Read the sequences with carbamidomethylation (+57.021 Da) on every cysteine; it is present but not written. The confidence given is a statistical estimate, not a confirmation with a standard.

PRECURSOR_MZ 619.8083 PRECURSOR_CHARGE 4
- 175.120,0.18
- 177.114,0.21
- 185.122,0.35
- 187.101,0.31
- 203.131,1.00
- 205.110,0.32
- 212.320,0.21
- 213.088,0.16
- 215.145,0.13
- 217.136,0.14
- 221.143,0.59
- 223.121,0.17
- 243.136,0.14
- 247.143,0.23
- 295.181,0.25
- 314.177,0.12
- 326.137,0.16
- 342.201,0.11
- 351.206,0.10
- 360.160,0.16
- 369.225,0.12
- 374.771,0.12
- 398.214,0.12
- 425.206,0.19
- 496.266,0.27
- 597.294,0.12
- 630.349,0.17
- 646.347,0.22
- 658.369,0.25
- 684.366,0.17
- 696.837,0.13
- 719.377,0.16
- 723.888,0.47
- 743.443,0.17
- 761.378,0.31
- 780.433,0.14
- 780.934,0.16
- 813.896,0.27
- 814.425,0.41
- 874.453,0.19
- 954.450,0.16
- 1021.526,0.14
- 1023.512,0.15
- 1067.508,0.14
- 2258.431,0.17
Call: FVIPDFMSFTSHIDELYESAK (confidence 0.90)
Modified residues: none
Elemental formula: C115H166N24O35S
Theoretical neutral mass: 2475.1668 Da
Precursor error: +15.0 ppm
Explained intensity: 15%
Bond coverage: 7 of 20
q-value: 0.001
Species: Homo sapiens
Observed mass: 2475.204 Da
Order taken from the database: F1-V2, I3-F6, S8-F9, T10-H12, D14-L16, Y17-K21
Assigned peaks:
- b2, 247.143
- y5, 597.294
- y12++, 696.837
- b6, 719.377
- y13-H2O++, 761.378
- y14++, 813.896
- y8, 954.450
- y9, 1067.508

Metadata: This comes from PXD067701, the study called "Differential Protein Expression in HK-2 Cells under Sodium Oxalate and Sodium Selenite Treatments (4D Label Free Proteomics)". The sample was obtained from Homo sapiens. Cleavage enzyme: trypsin. MS2 spectra: HCD, acquired on Q Exactive.